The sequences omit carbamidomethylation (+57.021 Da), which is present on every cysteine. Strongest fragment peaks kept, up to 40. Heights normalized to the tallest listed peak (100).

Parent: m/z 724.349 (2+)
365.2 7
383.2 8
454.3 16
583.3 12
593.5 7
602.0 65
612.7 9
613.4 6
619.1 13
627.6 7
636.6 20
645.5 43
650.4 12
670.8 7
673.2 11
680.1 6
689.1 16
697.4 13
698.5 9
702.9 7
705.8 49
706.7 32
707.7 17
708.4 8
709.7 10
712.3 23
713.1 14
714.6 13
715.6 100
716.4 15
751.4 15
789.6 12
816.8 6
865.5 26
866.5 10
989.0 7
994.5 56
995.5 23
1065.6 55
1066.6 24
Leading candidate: ASSHAENTNTFLR
Est. probability: 99%
Modifications: none; Elemental formula: C60H94N20O22; Monoisotopic mass: 1446.6852 Da; Share of listed intensity explained: 61%; Taxon: Chlamydomonas reinhardtii; Precursor neutral mass: 1446.683 Da; Order not shown by the fragments: N9-R13
Ions assigned:
ion	m/z
b4-H2O	365.2
b4	383.2
b5	454.3
b6	583.3
y10++	602.0
y11-H2O++	636.6
y11++	645.5
y5	650.4
y12++	689.1
b7	697.4
p-H2O++	715.6
y6	751.4
y7	865.5
y7 13C	866.5
y8	994.5
y9	1065.6
y9 13C	1066.6

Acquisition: Sample origin: Chlamydomonas reinhardtii. Proteolytic enzyme: trypsin. The fragment scans are low resolution (about ±0.5 m/z).